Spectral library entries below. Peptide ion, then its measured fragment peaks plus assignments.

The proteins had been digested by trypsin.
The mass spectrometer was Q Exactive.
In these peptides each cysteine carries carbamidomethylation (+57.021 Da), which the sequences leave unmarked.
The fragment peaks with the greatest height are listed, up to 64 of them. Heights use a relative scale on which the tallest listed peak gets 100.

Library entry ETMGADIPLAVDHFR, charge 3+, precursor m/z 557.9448
120.081[98] = immonium F
129.066[11]
129.102[86]
129.111[9]
130.086[26]
136.076[83]
140.070[38]
141.102[11]
143.117[10]
147.113[25]
157.097[9]
157.133[16]
158.080[12]
167.082[9]
169.097[11]
171.113[9]
173.128[60]
175.119[80] = y1
183.149[39]
185.092[16]
185.128[12]
185.165[10]
186.125[8]
187.143[9]
189.069[9]
197.128[11]
200.139[8]
201.123[64]
203.102[10] = a2
211.144[32]
213.087[14] = b2-18
217.136[33]
226.120[8]
233.164[9]
240.134[8]
244.092[46] = GAD internal
245.132[10]
277.154[8]
282.181[13] = PLA internal
288.201[8]
312.178[53]
326.115[9]
329.181[15]
361.371[8]
375.134[10] = MGAD internal
401.149[11] = b4-18
427.206[8]
442.216[10] = y3-17
459.247[47] = y3
471.232[11]
477.759[33] = y8^2+
542.230[16]
574.275[32] = y4
641.302[14]
657.295[35]
673.345[27] = y5
740.374[13]
744.374[59] = y6
774.451[12]
857.474[13] = y7
858.463[10]
914.527[16]
933.404[12]
954.514[100] = y8
P(correct): 0.98

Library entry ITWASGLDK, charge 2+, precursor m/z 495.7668
69.070[3]
70.066[17]
72.081[19]
74.060[5] = immonium T
84.045[5]
84.081[16] = immonium K-17
86.097[100] = immonium L/I
92.014[1]
101.071[5]
102.055[4]
110.071[4]
115.087[3]
120.081[29]
129.066[4]
129.102[19] = y1-18
130.065[2]
130.086[7] = y1-17
132.080[4]
136.076[12]
142.123[11]
143.117[4] = GL-28 internal
147.113[12] = y1
152.107[3]
155.082[1]
157.133[3]
159.078[1] = AS internal
159.091[21] = immonium W
169.134[4]
170.060[4]
171.112[4] = GL internal
175.119[6]
185.164[1]
187.087[1]
187.107[1]
187.144[23] = a2
197.128[4] = b2-18
201.123[3]
215.139[10] = b2
218.150[2]
226.118[1]
230.129[1]
244.128[1] = y2-18
247.107[7]
258.121[1]
258.144[4] = SGL internal
260.139[3] = y5^2+
262.140[7] = y2
265.118[4]
276.132[1]
277.119[3]
286.139[1] = GLD internal
288.133[4] = TW internal
329.180[1] = ASGL internal
373.171[1] = SGLD internal
375.224[1] = y3
380.188[4] = y7-17^2+
422.241[1]
432.241[4] = y4
519.277[10] = y5
590.314[13] = y6
616.368[1]
633.352[1]
776.394[9] = y7
877.436[3] = y8
P(correct): 0.99

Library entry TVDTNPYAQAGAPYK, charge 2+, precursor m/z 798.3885
115.086[2]
128.107[3]
129.066[2] = AG internal
129.102[8] = y1-18
130.086[3] = y1-17
136.075[4] = immonium Y
138.055[2]
147.112[10] = y1
153.066[2]
155.117[2]
169.096[2] = AP internal
171.076[13]
173.128[99] = a2
175.119[3]
189.087[5] = DT-28 internal
198.087[3] = TN-18 internal
199.071[4] = DT-18 internal
201.123[41] = b2
215.103[2] = VD internal
216.098[9] = TN internal
217.081[20] = DT internal
217.098[2]
233.128[27] = PY-28 internal
253.117[3]
261.124[17] = PY internal
268.092[3]
298.139[8] = b3-18
310.175[3] = y2
313.114[13] = DTN-18 internal
316.150[27] = b3
331.124[11] = DTN internal
332.160[9] = PYA internal
389.218[3] = y3-18
399.189[10] = b4-18
407.228[54] = y3
417.197[11] = b4
451.181[3]
460.219[12] = PYAQ internal
468.206[4]
469.201[4]
478.266[11] = y4
486.219[3]
513.236[9]
531.248[10]
533.271[21] = y10^2+
535.284[17] = y5
571.243[4]
588.277[3] = PYAQAG internal
606.323[27] = y6
631.315[4]
642.290[4]
659.315[14]
717.355[11] = y7-17
734.381[4] = y7
742.377[3]
805.416[27] = y8
968.476[12] = y9
1065.532[100] = y10
1179.580[12] = y11
1280.632[4] = y12
1395.648[15] = y13
1396.676[8]
P(correct): 0.99

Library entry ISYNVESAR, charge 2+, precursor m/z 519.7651
72.081[19] = immonium V
74.061[2]
84.045[8] = immonium E-18
84.081[17]
86.097[100] = immonium L/I
87.056[2] = immonium N
88.040[2]
101.071[2]
102.055[8] = immonium E
110.072[8]
112.087[1] = immonium R-17
115.087[2]
120.081[8]
127.148[1]
128.326[1]
129.066[1]
129.102[28]
130.086[5]
133.044[2]
136.076[46] = immonium Y
141.102[1]
143.118[3]
147.113[8]
157.097[2]
157.133[2]
158.093[5] = y1-17
159.077[2] = SA internal
167.055[1]
169.097[3]
169.134[1]
171.113[2]
173.128[14] = a2
175.119[17] = y1
180.102[8]
183.113[2] = b2-18
183.149[3]
185.128[1]
186.124[4]
187.072[2]
189.088[1] = ES-28 internal
197.128[4]
201.123[12] = b2
217.080[1] = ES internal
223.108[8] = y4-17^2+
244.167[1]
261.086[2]
261.127[1]
278.113[6] = YN internal
299.062[4]
304.161[5]
316.164[1] = y3-17
333.189[7] = y3
462.231[10] = y4
487.793[16]
535.263[2]
561.297[7] = y5
606.296[5]
658.311[2] = y6-17
666.358[1]
675.341[10] = y6
777.356[4]
838.403[10] = y7
925.440[9] = y8
926.434[9]
P(correct): 0.99